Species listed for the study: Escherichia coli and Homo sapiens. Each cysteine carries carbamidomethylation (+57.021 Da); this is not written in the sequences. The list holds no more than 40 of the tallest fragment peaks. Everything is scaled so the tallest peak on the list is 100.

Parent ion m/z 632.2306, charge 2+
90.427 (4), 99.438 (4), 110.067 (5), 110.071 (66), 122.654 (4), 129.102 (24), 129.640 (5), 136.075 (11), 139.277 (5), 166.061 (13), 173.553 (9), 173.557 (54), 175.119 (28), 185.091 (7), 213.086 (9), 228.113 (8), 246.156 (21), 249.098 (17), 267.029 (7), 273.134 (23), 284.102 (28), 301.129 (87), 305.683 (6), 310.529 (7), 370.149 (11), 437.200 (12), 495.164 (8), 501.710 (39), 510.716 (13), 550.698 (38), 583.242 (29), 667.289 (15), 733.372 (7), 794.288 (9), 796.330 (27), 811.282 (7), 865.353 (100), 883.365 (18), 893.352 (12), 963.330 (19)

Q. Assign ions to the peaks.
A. {"y1 +R": 175.119, "y3 +MM": 437.200, "y5 +TE": 667.289, "y6 +E": 796.330, "y7 +S[+79.9663]": 963.330, "y8^2+ +H": 550.698, "b2 +YH": 301.129, "y7-H3PO4": 865.353, "y8-H3PO4^2+": 501.710, "b3-H3PO4": 370.149, "a2": 273.134, "parent-H3PO4^2+": 583.242, "imm H": 110.071, "imm Y": 136.075}

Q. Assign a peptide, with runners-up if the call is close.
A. YHS[+79.9663]ETEMMR, high

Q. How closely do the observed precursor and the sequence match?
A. Using the theoretical m/z of 632.2303, one obtains an error of +0.4 ppm.

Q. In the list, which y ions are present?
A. y1, y3, y5, y6, y7 and y8.

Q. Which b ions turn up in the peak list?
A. b2.

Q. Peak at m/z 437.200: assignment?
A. That's y3 at m/z 437.200, in other words the last 3 residues (MMR), charge 1+.